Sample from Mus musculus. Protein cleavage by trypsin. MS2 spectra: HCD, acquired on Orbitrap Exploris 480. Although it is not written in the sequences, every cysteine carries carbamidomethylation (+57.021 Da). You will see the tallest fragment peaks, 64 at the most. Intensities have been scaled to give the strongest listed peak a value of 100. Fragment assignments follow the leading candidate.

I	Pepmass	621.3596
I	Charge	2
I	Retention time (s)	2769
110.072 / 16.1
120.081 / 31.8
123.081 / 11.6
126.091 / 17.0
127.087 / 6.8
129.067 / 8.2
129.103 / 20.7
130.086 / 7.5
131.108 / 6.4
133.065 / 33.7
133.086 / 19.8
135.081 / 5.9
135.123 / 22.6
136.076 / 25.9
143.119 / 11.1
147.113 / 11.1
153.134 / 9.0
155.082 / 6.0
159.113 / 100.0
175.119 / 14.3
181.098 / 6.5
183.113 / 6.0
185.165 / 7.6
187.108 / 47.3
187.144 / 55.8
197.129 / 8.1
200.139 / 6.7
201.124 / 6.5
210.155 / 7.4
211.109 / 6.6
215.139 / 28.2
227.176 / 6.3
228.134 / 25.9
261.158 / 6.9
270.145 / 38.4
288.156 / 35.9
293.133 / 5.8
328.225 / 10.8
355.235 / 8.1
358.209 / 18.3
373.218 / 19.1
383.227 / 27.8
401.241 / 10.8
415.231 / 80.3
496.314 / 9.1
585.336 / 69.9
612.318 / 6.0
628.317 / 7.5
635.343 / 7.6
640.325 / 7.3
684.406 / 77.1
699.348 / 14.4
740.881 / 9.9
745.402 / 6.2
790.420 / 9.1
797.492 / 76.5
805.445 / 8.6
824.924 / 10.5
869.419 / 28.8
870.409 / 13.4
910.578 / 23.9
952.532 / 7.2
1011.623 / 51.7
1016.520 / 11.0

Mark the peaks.
159.113: a2, 415.231: y4, 187.108: b2, 270.145: b3-H2O, 288.156: b3, 383.227: b4-H2O, 129.103: y1-H2O, 358.209: y3, 147.113: y1, 328.225: internal TLL, 401.241: b4, 496.314: b5-H2O, 130.086: y1-NH3, 261.158: y2

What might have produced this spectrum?
SVTLLVK(+86.00)GPNK, 0.99

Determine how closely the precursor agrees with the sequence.
The calculated value is m/z 621.3586, and the resulting error is +1.6 ppm.